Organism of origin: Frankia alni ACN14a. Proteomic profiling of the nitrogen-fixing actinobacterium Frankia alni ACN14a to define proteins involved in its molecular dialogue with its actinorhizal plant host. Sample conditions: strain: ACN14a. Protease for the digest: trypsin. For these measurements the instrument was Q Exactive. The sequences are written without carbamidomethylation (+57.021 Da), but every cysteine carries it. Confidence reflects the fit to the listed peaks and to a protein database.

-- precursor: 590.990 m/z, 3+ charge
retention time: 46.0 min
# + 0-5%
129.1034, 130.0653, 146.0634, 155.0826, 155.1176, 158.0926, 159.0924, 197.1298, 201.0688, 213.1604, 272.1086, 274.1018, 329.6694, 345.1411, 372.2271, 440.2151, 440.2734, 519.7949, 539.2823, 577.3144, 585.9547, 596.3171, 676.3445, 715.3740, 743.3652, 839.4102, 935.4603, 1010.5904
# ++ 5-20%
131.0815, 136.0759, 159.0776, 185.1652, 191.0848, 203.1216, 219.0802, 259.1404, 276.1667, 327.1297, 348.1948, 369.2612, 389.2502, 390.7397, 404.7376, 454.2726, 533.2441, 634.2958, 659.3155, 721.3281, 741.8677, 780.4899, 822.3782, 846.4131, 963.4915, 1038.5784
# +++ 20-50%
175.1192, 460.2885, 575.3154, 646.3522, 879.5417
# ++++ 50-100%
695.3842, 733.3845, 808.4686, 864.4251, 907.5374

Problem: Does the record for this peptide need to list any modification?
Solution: No, there is none to report.

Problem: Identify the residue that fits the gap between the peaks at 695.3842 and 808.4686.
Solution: The residue mass of leucine or isoleucine (L/I) is 113.0841, which matches the gap of 113.0844.

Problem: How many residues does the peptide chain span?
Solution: 17 residues in total.

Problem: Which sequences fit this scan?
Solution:
1. VLRPGGDLVMSADALTR | 0.99

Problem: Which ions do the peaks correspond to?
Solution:
ion	m/z
int(SA-CO)	131.0815
int(PG)	155.0826
y1-NH3	158.0926
int(SA)	159.0776
y1	175.1192
a2	185.1652
int(MS-CO)	191.0848
int(MS-H2O)	201.0688
b2	213.1604
int(MS)	219.0802
y2-NH3	259.1404
int(SAD)	274.1018
y2	276.1667
int(PGGD)	327.1297
int(SADA)	345.1411
b7++	348.1948
b3	369.2612
y3-NH3	372.2271
y3	389.2502
b8++	404.7376
int(PGGDL)	440.2151
b9++	454.2726
y4	460.2885
b10++	519.7949
int(PGGDLV)	539.2823
y5	575.3154
y6	646.3522
b7	695.3842
y7-H2O	715.3740
y7	733.3845
b8	808.4686
y8-H2O	846.4131
y8	864.4251
a9	879.5417
b9	907.5374
y9	963.4915
b10	1038.5784
Probably mixed in: QYIRDYLTSTGWDR (3+), giving y4 533.2441, y5 634.2958, b5 676.3445, y6 721.3281, y7 822.3782, b6 839.4102, y8 935.4603